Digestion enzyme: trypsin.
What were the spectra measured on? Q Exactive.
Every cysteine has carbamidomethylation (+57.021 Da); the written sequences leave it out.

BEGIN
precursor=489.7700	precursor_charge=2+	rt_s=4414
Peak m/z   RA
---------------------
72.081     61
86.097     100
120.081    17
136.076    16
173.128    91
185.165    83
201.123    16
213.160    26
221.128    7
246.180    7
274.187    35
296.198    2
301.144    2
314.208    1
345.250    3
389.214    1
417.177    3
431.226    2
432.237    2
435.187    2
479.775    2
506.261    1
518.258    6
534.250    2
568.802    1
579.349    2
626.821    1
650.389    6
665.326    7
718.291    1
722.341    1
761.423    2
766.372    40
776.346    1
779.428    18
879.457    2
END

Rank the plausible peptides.
VITFEDVR (high)

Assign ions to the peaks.
72.08: imm(V)
86.10: imm(L/I)
120.08: imm(F)
185.17: a2
213.16: b2
274.19: y2
296.20: b3-H2O
314.21: b3
389.21: y3
431.23: y7-H2O 2+
518.26: y4
665.33: y5
766.37: y6
879.46: y7

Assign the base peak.
The ion at m/z 86.097 is imm(L/I), corresponding to the immonium ion of leucine or isoleucine.

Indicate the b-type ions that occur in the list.
b2 and b3.

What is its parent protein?
Probable medium-chain specific acyl-CoA dehydrogenase 10, mitochondrial (acdh-10, Q22347), residues 239 to 246.

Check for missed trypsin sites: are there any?
No missed cleavages.